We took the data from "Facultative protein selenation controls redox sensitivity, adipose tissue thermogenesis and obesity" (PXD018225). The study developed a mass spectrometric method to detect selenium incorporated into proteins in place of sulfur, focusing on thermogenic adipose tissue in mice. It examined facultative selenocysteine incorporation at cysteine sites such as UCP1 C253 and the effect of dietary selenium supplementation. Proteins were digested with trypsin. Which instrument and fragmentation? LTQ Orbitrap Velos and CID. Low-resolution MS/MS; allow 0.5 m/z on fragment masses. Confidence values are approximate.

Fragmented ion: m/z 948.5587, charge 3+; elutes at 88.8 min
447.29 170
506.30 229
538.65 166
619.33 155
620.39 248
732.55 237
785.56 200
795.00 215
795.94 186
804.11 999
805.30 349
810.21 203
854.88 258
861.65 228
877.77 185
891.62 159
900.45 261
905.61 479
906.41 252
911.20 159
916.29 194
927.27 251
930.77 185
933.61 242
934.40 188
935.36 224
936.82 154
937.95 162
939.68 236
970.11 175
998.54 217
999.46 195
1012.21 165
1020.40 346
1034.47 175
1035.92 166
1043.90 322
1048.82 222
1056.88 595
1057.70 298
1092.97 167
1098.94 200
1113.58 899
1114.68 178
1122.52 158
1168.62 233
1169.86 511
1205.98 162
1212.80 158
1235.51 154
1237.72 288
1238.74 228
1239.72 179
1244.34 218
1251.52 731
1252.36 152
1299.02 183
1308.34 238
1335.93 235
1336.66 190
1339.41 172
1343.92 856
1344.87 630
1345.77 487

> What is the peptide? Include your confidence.
[TMT6plex]-IYIIGSFVDK[TMT6plex]NTQTGTSLAK[TMT6plex]
Match confidence: secure

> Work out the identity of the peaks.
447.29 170 y_2
506.30 229 b_2
538.65 166 ?
619.33 155 b_3
620.39 248 ?
732.55 237 b_4
785.56 200 ?
795.00 215 ?
795.94 186 ?
804.11 999 y_11 2+
805.30 349 ?
810.21 203 ?
854.88 258 b_11 2+
861.65 228 y_12 2+
877.77 185 ?
891.62 159 ?
900.45 261 ?
905.61 479 b_12 2+
906.41 252 ?
911.20 159 y_13 2+
916.29 194 ?
927.27 251 ?
930.77 185 ?
933.61 242 ?
934.40 188 ?
935.36 224 ?
936.82 154 ?
937.95 162 ?
939.68 236 ?
970.11 175 ?
998.54 217 ?
999.46 195 ?
1012.21 165 ?
1020.40 346 b_14 2+
1034.47 175 y_8
1035.92 166 ?
1043.90 322 ?
1048.82 222 b_15 2+
1056.88 595 y_16 2+
1057.70 298 ?
1092.97 167 ?
1098.94 200 b_16 2+
1113.58 899 y_17 2+
1114.68 178 ?
1122.52 158 b_8
1168.62 233 ?
1169.86 511 y_18 2+
1205.98 162 ?
1212.80 158 ?
1235.51 154 ?
1237.72 288 b_9
1238.74 228 b_9 iso1
1239.72 179 ?
1244.34 218 ?
1251.52 731 y_19 2+
1252.36 152 ?
1299.02 183 ?
1308.34 238 ?
1335.93 235 ?
1336.66 190 ?
1339.41 172 ?
1343.92 856 ?
1344.87 630 ?
1345.77 487 ?

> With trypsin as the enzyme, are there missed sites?
1; cleavage was missed after K10.